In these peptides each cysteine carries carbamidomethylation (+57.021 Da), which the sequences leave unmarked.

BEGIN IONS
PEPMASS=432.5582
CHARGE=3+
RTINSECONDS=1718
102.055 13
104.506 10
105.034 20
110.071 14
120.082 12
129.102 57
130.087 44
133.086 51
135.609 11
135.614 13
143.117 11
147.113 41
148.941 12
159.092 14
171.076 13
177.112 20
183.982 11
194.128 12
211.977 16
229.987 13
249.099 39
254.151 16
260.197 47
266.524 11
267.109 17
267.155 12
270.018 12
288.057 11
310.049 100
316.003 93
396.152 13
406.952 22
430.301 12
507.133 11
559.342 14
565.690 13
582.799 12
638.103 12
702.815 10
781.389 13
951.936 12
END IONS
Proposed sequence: EHENNLEGIIK, confident, 99%
Modified residues: none | Chemical formula: C55H90N16O20 | Matched intensity: 34% | Cleavages seen: 6 of 10 | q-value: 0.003 | From protein: Golgb1 protein (Golgb1, B2RWW2) | Species: Mus musculus | Order not shown by the fragments: E1-H2, N4-L6, G8-I9
Fragment assignments: [(102.055, "a1"), (110.071, "imm(H)"), (129.102, "y1-H2O"), (130.087, "y1-NH3"), (147.113, "y1"), (249.099, "b2-H2O"), (260.197, "y2"), (267.109, "b2"), (396.152, "b3"), (430.301, "y4"), (559.342, "y5")]

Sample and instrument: Organism(s): Mus musculus. Experimental condition: fraction: SAX fraction pH 3. Proteins were proteolysed with trypsin. Fragmentation type: HCD.